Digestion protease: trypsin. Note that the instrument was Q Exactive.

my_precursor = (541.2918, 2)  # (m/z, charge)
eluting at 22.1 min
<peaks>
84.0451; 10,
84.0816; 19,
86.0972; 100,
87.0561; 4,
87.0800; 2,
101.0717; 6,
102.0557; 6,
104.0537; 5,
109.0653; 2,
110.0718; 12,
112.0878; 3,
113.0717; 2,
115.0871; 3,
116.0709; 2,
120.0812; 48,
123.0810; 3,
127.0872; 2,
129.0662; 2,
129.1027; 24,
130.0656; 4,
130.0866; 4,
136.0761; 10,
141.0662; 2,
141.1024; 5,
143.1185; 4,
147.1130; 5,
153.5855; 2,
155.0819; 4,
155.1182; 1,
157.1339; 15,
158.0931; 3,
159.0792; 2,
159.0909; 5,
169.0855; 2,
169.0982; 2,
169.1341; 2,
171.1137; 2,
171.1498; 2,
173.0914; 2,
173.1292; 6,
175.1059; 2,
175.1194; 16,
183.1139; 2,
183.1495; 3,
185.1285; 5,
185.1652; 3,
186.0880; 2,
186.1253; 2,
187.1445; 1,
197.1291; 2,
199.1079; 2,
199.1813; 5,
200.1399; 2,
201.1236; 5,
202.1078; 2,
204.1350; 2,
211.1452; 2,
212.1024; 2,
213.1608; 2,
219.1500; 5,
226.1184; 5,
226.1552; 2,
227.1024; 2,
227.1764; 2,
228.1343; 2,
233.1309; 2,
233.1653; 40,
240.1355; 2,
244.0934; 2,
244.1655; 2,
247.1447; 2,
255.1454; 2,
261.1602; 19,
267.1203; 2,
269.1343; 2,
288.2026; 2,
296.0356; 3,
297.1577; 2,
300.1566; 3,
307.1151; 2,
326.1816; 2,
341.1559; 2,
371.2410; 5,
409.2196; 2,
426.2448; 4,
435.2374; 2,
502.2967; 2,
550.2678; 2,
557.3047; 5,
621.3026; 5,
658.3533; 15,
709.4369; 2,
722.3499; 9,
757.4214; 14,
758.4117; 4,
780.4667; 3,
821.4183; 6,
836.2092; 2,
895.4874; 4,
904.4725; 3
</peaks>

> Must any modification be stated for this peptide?
Yes (oxidation on M7).

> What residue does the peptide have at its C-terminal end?
Arginine, written R.

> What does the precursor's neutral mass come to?
Subtract 1.00728 from the m/z and multiply the result by 2: 1080.569 Da.

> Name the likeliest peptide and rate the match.
LFVTADM(+15.99)LR
Match confidence: high

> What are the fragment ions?
imm L/I	86.0972
imm M	104.0537
imm R-NH3	112.0878
imm F	120.0812
TA-H2O internal	155.0819
y1-NH3	158.0931
TA internal	173.0914
VT-CO internal	173.1292
y1	175.1194
VT-H2O internal	183.1139
VT internal	201.1236
FV-CO internal	219.1500
a2	233.1653
FV internal	247.1447
b2	261.1602
y4-NH3++	267.1203
y2	288.2026
y3-CH4SO	371.2410
y3	435.2374
y4	550.2678
y5-CH4SO	557.3047
y5	621.3026
y6-CH4SO	658.3533
y6	722.3499
y7-CH4SO	757.4214
y7	821.4183

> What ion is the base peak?
m/z 86.0972 = imm L/I; the immonium ion of leucine or isoleucine.